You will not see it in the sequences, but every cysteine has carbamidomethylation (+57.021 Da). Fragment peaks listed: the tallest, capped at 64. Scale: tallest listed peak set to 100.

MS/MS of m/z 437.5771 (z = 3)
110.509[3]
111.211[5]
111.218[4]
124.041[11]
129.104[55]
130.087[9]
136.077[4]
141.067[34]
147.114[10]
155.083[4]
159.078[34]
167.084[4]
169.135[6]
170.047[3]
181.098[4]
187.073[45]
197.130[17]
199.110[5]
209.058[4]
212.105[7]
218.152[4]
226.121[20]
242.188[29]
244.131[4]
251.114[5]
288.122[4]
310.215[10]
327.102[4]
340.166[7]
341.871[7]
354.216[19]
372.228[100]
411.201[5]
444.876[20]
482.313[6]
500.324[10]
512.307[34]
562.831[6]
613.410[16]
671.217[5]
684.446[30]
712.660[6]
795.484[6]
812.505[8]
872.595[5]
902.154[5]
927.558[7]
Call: GETPNQALKPGAK - very strong
Formula: C56H95N17O19; Explained intensity: 73%; Cleavages seen: 9 of 12; Protein match: DNA excision repair protein ERCC-1 (ERCC1, P07992); Location: 85-97; Taxon: Homo sapiens; Order not fixed by the main ion series: G1-E2, P4-N5, P10-G11
Labelled peaks:
110.509[3] (?)
111.211[5] (?)
111.218[4] (?)
124.041[11] (?)
129.104[55] (y1-H2O)
130.087[9] (y1-NH3)
136.077[4] (?)
141.067[34] (?)
147.114[10] (y1)
155.083[4] (internal-PG)
159.078[34] (a2)
167.084[4] (?)
169.135[6] (?)
170.047[3] (?)
181.098[4] (internal-TP-H2O)
187.073[45] (b2)
197.130[17] (?)
199.110[5] (internal-TP)
209.058[4] (?)
212.105[7] (internal-PN)
218.152[4] (y2)
226.121[20] (internal-PGA)
242.188[29] (internal-LK)
244.131[4] (?)
251.114[5] (?)
288.122[4] (b3)
310.215[10] (?)
327.102[4] (?)
340.166[7] (internal-PNQ)
341.871[7] (y10^3)
354.216[19] (y4-H2O)
372.228[100] (y4)
411.201[5] (internal-PNQA)
444.876[20] (?)
482.313[6] (?)
500.324[10] (y5)
512.307[34] (y10^2)
562.831[6] (y11^2)
613.410[16] (y6)
671.217[5] (?)
684.446[30] (y7)
712.660[6] (?)
795.484[6] (y8-NH3)
812.505[8] (y8)
872.595[5] (?)
902.154[5] (?)
927.558[7] (?)

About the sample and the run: Material from Homo sapiens was analysed. Tandem mass spectra were obtained by HCD.